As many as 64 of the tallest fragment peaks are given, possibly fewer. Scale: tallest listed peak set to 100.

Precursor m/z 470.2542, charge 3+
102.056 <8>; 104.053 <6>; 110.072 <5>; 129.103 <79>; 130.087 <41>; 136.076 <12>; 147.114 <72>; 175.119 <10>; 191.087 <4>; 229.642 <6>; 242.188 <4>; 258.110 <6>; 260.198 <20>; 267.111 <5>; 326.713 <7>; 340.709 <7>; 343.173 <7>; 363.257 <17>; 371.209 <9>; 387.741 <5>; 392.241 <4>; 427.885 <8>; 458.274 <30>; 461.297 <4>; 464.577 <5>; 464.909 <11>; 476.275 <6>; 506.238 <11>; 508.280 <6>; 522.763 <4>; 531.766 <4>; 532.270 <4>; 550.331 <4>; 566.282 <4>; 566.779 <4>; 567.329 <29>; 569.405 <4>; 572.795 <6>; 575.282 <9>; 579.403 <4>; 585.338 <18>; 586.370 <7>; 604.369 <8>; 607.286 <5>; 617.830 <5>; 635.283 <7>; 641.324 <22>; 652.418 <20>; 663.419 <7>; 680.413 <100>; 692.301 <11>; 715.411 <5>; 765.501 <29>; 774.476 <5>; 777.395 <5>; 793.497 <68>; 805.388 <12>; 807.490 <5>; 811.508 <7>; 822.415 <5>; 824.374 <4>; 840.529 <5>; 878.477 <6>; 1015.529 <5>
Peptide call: RGEYEGLKESIK, probability 0.99
Chemical formula: C61H101N17O21 | Mass error: +3.5 ppm | Matched intensity: 41% | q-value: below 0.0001 | Species: Acididesulfobacillus acetoxydans | Stretches of unproven order: R1-E3
Peak identities: {"102.056": "Imm-E", "129.103": "y(1)-H2O", "130.087": "y(1)-NH3", "136.076": "Imm-Y", "147.114": "y(1)", "242.188": "y(2)-H2O", "260.198": "y(2)", "343.173": "b(3)", "387.741": "y(7)(2+)", "464.577": "prec-NH3(3+)", "476.275": "y(4)", "506.238": "b(4)", "522.763": "b(9)-H2O(2+)", "531.766": "b(9)(2+)", "532.270": "b(9)(2+) iso1", "566.282": "b(10)-H2O(2+)", "566.779": "b(10)-H2O(2+) iso1", "575.282": "b(10)(2+)", "604.369": "y(5)", "607.286": "a(5)", "635.283": "b(5)", "692.301": "b(6)", "774.476": "y(7)", "777.395": "a(7)", "805.388": "b(7)"}
Looks chimeric with: KHEHYEKPSVR/3 at m/z 470.58, with y(1) 175.119, y(4) 458.274, y(5) 586.370, y(6) 715.411, b(6) 824.374, y(7) 878.477, y(8) 1015.529

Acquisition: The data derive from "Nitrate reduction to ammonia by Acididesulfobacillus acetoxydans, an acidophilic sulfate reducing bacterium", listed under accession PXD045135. The analysed material came from Acididesulfobacillus acetoxydans. Enzyme: trypsin. Setup: Orbitrap Exploris 480, HCD.